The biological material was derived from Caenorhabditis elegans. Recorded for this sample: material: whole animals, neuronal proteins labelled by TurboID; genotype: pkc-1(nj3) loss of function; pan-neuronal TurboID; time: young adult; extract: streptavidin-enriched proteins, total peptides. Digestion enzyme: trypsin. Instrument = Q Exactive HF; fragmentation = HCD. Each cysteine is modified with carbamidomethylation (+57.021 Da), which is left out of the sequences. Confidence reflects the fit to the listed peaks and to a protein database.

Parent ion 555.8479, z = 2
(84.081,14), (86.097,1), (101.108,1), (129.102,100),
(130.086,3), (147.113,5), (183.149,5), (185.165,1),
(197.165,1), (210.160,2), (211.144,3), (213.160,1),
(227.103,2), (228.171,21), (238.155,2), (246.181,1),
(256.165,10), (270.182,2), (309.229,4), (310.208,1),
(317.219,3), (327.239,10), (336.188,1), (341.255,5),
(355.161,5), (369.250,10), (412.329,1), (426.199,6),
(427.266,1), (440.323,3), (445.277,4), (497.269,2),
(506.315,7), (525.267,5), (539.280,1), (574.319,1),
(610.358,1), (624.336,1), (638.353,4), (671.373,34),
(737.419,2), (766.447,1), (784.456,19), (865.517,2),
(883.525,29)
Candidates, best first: {"VKVLPEQAVK": "near certain, 99%"}
PTMs: none
Share of listed intensity explained: 87%
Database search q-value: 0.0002
Source protein: Propionyl-CoA carboxylase alpha chain, mitochondrial (pcca-1, Q19842)
Measured neutral mass: 1109.681 Da
Peak assignments: 84.081 = immonium K-NH3 | 86.097 = immonium L/I | 101.108 = immonium K | 129.102 = y1-H2O | 130.086 = y1-NH3 | 147.113 = y1 | 185.165 = internal VL-CO | 210.160 = b2-H2O | 211.144 = b2-NH3 | 213.160 = internal VL | 227.103 = internal PE | 228.171 = b2 | 246.181 = y2 | 309.229 = b3-H2O | 317.219 = y3 | 327.239 = b3 | 336.188 = y6++ | 341.255 = internal KVL | 355.161 = internal PEQ | 412.329 = a4 | 426.199 = internal PEQA | 427.266 = y4-H2O | 440.323 = b4 | 445.277 = y4 | 506.315 = y9++ | 525.267 = internal PEQAV | 574.319 = y5 | 671.373 = y6 | 766.447 = y7-H2O | 784.456 = y7 | 865.517 = b8 | 883.525 = y8